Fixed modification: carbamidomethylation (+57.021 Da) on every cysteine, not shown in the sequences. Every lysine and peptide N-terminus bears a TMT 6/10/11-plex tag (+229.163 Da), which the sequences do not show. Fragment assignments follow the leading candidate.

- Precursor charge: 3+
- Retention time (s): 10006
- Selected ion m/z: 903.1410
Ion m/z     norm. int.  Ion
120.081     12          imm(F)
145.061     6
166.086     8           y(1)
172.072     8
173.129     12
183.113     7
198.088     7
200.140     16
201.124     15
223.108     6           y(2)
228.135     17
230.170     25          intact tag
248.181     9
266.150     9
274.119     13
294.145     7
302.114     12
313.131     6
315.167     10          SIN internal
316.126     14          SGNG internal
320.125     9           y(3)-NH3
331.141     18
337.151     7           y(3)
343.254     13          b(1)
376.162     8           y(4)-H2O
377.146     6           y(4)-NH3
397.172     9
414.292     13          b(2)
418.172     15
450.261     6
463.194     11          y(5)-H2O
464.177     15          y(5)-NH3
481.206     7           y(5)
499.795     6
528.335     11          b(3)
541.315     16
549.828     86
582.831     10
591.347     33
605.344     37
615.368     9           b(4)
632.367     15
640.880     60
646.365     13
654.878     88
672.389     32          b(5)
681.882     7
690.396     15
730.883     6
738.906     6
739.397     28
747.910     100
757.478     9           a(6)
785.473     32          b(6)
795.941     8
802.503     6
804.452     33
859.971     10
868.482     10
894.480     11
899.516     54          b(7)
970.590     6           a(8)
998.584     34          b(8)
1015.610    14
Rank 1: LANSGINVM[Oxidation]QVADLQSINISGNGF [fairly high, 90%]
Modifications: oxidation on M9 | Calculated monoisotopic mass: 2706.3850 Da | Mass error: +6.0 ppm | Explained intensity: 30% | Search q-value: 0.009 | Protein: Transcription factor Sp1 (SP1, P08047) | Location: 762-785 | Taxon: Homo sapiens | Order not shown by the fragments: M9-I19, S20-G21

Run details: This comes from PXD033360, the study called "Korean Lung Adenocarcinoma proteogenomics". Sample source (organism): Homo sapiens. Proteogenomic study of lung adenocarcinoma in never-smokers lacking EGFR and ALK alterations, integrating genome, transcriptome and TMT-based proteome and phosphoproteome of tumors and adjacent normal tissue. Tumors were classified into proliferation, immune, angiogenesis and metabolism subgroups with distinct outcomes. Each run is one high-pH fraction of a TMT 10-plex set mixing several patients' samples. Conditions of this sample: material: lung tissue; clinical group: never-smoker lung adenocarcinoma without EGFR or ALK alteration; extract: tryptic peptides, high-pH reversed-phase fraction, global proteome; fraction: 7. Protease: trypsin. Spectra were acquired by HCD fragmentation; the instrument was Q Exactive.